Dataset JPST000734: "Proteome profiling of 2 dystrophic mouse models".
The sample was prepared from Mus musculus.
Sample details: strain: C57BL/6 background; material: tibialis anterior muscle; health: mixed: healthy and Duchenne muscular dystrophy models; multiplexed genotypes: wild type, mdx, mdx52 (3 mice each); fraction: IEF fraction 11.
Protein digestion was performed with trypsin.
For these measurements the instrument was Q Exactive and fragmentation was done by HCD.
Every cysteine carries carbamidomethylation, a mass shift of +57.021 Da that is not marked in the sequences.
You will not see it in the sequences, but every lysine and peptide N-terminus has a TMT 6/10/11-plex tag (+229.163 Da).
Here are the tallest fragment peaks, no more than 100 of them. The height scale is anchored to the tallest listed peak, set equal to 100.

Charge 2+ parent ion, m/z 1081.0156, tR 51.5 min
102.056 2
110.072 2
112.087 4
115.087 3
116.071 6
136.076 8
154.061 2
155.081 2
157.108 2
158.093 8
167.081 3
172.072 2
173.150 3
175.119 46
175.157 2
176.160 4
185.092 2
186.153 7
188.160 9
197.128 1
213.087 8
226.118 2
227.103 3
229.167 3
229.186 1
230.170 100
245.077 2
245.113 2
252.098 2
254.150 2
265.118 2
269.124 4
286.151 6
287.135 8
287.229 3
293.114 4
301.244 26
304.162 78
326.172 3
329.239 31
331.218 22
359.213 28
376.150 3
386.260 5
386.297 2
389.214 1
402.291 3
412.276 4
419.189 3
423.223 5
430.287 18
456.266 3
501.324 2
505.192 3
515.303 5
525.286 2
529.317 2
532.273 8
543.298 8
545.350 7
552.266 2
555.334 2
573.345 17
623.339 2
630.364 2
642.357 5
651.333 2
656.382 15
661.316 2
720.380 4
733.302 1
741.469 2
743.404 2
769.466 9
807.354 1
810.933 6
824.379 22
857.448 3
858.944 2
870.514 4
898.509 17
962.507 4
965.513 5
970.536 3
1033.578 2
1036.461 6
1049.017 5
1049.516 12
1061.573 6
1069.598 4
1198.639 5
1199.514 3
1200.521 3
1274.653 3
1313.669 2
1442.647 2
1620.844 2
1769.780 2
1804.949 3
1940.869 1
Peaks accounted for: immonium E = 102.06; immonium R-NH3 = 112.09; immonium Y = 136.08; y1-H2O = 157.11; y1-NH3 = 158.09; y1 = 175.12; internal-PD-CO = 185.09; internal-PD = 213.09; internal-TE(me)-H2O = 227.10; tag ion = 230.17; internal-DE = 245.08; internal-TE(me) = 245.11; internal-EY-CO = 265.12; y2-H2O = 286.15; y2-NH3 = 287.14; internal-EY = 293.11; a1 = 301.24; y2 = 304.16; b1 = 329.24; internal-YPD = 376.15; a2 = 402.29; b2-H2O = 412.28; y3 = 419.19; b2 = 430.29; internal-EYPD = 505.19; y4 = 532.27; a3 = 545.35; b3-H2O = 555.33; b3 = 573.35; b4-CH4SO = 656.38; y5 = 661.32; b4 = 720.38; internal-PDYELD = 733.30; b5-CH4SO = 769.47; y6-NH3 = 807.35; y6 = 824.38; b6-CH4SO = 898.51; b6 = 962.51; y8 = 1036.46; precursor-CH4SO^2+ = 1049.02; precursor-CH4SO^2+ 13C = 1049.52; b7-CH4SO = 1061.57; y9 = 1199.51; y9 13C = 1200.52
Proposed peptide: VTE(me)M(ox)LEYPDYELDER, probable
PTMs: methylation on E3 and oxidation on M4 | Mass error: +1.4 ppm | Explained intensity: 70% | Bonds covered: 12 of 14 | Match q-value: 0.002